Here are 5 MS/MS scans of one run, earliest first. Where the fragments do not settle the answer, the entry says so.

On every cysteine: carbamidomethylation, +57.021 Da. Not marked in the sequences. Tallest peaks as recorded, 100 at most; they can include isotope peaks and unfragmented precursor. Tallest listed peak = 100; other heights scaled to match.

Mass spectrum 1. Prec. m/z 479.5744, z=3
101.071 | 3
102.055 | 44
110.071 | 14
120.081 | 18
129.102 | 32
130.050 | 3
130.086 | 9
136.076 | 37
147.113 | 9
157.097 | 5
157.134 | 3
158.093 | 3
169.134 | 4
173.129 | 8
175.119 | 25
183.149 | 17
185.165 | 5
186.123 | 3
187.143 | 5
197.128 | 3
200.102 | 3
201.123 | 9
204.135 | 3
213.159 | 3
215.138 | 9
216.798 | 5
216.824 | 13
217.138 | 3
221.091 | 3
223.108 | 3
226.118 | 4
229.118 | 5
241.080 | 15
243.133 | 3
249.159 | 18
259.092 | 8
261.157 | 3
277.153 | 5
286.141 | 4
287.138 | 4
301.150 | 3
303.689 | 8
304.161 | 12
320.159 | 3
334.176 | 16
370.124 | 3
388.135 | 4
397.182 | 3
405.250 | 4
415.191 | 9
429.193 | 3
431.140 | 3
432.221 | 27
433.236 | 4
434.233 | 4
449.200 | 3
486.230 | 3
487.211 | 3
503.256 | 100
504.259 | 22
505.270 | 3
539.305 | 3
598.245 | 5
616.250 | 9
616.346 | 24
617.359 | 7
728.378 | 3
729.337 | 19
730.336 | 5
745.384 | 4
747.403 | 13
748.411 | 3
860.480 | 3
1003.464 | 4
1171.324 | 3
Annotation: none
Potential peptides: unidentified

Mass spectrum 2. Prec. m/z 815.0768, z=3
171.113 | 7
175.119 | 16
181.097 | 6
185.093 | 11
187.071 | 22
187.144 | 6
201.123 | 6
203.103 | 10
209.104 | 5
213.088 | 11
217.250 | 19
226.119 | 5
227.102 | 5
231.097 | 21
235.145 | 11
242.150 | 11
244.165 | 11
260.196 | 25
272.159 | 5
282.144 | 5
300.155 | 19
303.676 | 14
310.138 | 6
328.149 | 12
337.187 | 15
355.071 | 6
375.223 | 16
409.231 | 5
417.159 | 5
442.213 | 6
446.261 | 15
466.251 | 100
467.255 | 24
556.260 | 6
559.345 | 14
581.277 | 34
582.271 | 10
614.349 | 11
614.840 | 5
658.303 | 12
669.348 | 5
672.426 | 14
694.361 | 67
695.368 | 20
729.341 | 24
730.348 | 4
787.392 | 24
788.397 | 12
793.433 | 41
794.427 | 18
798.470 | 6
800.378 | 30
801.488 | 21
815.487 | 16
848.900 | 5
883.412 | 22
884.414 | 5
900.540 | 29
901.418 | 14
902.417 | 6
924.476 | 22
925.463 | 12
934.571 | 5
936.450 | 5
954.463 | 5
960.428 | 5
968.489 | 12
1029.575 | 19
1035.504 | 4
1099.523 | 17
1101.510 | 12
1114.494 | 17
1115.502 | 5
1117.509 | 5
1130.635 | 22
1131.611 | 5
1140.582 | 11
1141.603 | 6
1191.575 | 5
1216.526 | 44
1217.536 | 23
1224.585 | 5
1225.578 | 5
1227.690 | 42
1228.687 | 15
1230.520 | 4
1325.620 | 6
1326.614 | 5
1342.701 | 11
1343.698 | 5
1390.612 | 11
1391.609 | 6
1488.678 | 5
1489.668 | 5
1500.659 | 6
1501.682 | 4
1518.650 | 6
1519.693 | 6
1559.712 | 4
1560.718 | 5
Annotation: none
Potential peptides: not identified
Some peaks fit a peptide that may have been co-isolated: EGLMTTIHAYTGDQMVLDGPHR, 3+, precursor 814.72. Ions: 175.119 y1, 187.071 b2, 300.155 b3, 409.231 y3, 466.251 y4, 581.277 y5, 694.361 y6, 793.433 y7, 924.476 y8, 1224.585 y11, 1325.620 y12

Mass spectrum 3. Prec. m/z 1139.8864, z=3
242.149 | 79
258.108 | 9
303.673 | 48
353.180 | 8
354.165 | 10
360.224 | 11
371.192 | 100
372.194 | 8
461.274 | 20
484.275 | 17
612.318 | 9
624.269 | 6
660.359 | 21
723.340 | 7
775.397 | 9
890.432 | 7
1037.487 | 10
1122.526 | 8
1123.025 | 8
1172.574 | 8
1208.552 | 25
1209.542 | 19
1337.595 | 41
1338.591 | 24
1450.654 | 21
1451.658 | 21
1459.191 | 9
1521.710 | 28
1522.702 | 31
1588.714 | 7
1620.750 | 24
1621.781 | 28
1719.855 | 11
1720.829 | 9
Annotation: none
Potential peptides: unassigned

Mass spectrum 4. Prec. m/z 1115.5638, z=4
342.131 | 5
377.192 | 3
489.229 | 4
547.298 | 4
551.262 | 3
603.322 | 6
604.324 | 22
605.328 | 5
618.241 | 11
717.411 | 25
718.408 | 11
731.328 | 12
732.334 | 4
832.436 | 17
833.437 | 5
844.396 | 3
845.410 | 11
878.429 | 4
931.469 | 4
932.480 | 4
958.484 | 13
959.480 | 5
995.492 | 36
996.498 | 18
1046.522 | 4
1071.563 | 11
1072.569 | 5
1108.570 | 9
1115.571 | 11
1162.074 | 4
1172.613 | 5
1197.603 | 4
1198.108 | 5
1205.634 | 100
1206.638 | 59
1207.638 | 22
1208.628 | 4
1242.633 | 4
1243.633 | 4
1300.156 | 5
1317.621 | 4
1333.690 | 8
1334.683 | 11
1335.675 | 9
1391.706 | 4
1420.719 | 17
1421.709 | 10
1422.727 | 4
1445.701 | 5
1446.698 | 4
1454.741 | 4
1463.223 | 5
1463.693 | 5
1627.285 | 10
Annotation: none
Potential peptides: unknown
Some peaks fit a peptide that may have been co-isolated: KVPEDFEIITSNDSTIALYTRPNMTSISQPIYDLGAVAMR, 4+, precursor 1115.06. Ions: 604.324 y6, 717.411 y7, 832.436 y8, 958.484 b8, 995.492 y9, 1172.613 b10, 1205.634 y11, 1333.690 y12, 1420.719 y13

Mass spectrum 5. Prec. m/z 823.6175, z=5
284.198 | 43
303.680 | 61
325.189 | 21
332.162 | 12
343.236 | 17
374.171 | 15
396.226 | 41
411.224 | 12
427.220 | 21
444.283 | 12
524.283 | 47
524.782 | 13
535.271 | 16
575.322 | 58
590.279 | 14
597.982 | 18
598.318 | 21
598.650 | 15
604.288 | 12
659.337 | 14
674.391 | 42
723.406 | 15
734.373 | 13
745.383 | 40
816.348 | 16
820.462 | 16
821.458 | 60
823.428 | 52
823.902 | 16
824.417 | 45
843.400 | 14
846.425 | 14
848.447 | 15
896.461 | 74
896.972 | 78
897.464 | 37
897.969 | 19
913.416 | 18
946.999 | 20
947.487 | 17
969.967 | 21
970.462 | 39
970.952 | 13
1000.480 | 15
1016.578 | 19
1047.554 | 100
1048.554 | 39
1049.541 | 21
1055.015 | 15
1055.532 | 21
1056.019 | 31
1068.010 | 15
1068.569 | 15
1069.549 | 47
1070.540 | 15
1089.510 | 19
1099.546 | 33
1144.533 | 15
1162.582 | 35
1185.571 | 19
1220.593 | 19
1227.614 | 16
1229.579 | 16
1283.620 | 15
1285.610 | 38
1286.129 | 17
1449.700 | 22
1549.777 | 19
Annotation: none
Potential peptides: no confident match

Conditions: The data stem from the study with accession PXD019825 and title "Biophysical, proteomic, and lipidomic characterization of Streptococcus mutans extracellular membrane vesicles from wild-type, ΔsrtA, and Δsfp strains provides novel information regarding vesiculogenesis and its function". Organism of origin: Streptococcus mutans serotype C. The sample: material: cytoplasmic membrane; medium: Terleckyj defined medium; genotype: wild type. Proteins were cut into peptides with trypsin. Data acquired on Q Exactive HF.